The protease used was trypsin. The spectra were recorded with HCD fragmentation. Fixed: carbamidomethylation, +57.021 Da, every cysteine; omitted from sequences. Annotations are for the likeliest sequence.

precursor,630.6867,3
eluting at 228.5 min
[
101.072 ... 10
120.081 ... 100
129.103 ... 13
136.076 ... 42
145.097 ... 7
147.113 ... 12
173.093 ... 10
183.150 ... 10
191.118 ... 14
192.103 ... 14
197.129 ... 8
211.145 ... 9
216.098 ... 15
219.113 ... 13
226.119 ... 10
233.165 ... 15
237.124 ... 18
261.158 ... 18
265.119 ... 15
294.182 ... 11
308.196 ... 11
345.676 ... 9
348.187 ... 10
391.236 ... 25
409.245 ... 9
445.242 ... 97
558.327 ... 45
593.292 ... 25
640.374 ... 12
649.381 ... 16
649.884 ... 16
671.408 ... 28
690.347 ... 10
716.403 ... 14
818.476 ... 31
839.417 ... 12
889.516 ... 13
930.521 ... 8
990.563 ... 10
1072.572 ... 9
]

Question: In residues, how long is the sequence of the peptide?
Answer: The peptide has 18 residues.

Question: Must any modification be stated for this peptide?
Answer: None.

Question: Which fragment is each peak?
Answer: 147.113 y1+ +K; 261.158 y3+ +GG; 348.187 y4+ +S; 445.242 y5+ +P; 558.327 y6+ +L; 671.408 y7+ +I; 818.476 y8+ +F; 889.516 y9+ +A; 990.563 y10+ +T; 649.381 y13++ +PPL; 265.119 b2+ +YT; 593.292 b5+ +SQL; 690.347 b6+ +P; 1072.572 b10+; 129.103 y1-H2O+; 640.374 y13-H2O++; 237.124 a2+; 145.097 int(TA-CO); 173.093 int(TA); 183.150 int(LP-CO); 191.118 int(AF-CO); 211.145 int(LP); 216.098 int(SQ); 219.113 int(AF); 308.196 int(LPP); 409.245 int(PPLT); 101.072 imm Q; 120.081 imm F; 136.076 imm Y; 649.884 y13++ M+1

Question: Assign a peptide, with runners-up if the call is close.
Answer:
* YTSQLPPLTAFILPSGGK, probability 0.99

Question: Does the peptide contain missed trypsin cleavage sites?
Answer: No site was missed.